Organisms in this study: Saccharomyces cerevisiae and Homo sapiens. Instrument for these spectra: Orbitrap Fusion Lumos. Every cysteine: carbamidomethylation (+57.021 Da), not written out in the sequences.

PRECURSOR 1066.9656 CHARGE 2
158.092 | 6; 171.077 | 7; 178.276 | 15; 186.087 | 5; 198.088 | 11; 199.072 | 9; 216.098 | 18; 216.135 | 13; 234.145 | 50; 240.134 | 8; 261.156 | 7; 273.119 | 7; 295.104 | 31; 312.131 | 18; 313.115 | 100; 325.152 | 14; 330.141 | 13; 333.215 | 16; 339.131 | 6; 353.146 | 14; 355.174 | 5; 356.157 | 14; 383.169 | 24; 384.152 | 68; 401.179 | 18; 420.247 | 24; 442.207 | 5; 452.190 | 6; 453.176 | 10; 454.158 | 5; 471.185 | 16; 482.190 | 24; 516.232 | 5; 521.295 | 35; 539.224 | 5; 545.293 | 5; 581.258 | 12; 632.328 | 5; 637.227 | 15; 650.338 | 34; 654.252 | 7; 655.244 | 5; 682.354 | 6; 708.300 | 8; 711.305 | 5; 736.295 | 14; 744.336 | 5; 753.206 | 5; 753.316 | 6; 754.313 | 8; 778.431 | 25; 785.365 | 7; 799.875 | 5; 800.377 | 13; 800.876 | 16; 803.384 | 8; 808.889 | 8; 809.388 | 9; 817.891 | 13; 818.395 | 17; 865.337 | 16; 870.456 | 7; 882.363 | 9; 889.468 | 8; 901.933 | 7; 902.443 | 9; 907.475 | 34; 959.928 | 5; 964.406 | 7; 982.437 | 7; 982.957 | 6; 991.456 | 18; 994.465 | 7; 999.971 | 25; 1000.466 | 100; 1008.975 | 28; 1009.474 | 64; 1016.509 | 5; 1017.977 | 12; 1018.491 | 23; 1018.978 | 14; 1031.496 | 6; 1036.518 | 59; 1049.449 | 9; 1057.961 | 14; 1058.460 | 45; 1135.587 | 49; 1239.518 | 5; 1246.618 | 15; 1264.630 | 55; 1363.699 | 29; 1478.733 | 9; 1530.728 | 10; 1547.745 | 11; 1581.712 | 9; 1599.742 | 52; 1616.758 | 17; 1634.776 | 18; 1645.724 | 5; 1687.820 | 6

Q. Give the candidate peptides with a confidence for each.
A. QSNASS[Phospho]DVEVEEKETSVSK, 0.98

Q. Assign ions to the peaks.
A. 158.092 is internal NA-CO, 186.087 is internal NA, 198.088 is b2-H2O, 199.072 is b2-NH3, 216.098 is b2, 216.135 is y2-H2O, 234.145 is y2, 273.119 is internal SNA, 312.131 is b3-H2O, 313.115 is b3-NH3, 330.141 is b3, 333.215 is y3, 383.169 is b4-H2O, 384.152 is b4-NH3, 401.179 is b4, 420.247 is y4, 471.185 is b5-NH3, 516.232 is internal EEKE, 521.295 is y5, 632.328 is y6-H2O, 650.338 is y6, 682.354 is y12²⁺, 753.206 is b7-NH3, 778.431 is y7, 817.891 is y15-H3PO4²⁺, 818.395 is y15-H3PO4²⁺ 13C, 889.468 is y8-H2O, 907.475 is y8, 1017.977 is prec-H3PO4²⁺, 1018.491 is prec-H3PO4²⁺ 13C, 1018.978 is prec-H3PO4²⁺ 13C2, 1036.518 is y9, 1057.961 is prec-H2O²⁺, 1058.460 is prec-NH3²⁺, 1135.587 is y10, 1246.618 is y11-H2O, 1264.630 is y11, 1363.699 is y12, 1478.733 is y13, 1547.745 is y14-H3PO4, 1634.776 is y15-H3PO4, 1645.724 is y14